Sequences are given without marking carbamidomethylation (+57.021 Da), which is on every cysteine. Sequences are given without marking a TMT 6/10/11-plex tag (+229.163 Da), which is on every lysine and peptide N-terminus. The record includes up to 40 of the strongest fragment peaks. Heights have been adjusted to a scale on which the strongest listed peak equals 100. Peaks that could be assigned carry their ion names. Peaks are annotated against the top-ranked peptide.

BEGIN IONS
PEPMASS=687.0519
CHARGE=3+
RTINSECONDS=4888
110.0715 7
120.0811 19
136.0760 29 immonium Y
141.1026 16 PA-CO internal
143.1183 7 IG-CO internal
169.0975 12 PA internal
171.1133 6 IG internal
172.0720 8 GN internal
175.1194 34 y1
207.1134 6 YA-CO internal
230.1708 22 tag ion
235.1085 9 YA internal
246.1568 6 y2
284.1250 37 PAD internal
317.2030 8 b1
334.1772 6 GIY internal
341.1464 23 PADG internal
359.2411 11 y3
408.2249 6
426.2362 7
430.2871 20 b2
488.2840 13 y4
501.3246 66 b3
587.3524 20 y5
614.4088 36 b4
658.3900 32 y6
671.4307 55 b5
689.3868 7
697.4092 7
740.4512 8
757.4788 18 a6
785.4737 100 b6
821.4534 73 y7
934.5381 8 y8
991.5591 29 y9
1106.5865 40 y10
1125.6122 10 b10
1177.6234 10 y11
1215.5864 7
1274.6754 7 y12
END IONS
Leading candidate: SIAIGNPADGIYAVEIAR
Confidence in the match: near certain
Mods: only the fixed ones
Formula: C89[13C]4H152N23[15N]O28
Precursor error: +1.3 ppm
Explained intensity: 92%
Bonds covered: 17 of 17
Protein match: Threonine synthase (Synpcc7942_1782, Q31MA7)
Protein's organism: Synechococcus elongatus

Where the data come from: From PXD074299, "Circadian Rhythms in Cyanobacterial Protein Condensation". Organism of origin: Synechococcus elongatus PCC 7942 = FACHB-805. Sample details: strain: PCC 7942; time: dawn; extract: soluble supernatant fraction. Cleaved with trypsin. MS instrument: Orbitrap Fusion Lumos | fragmentation: HCD.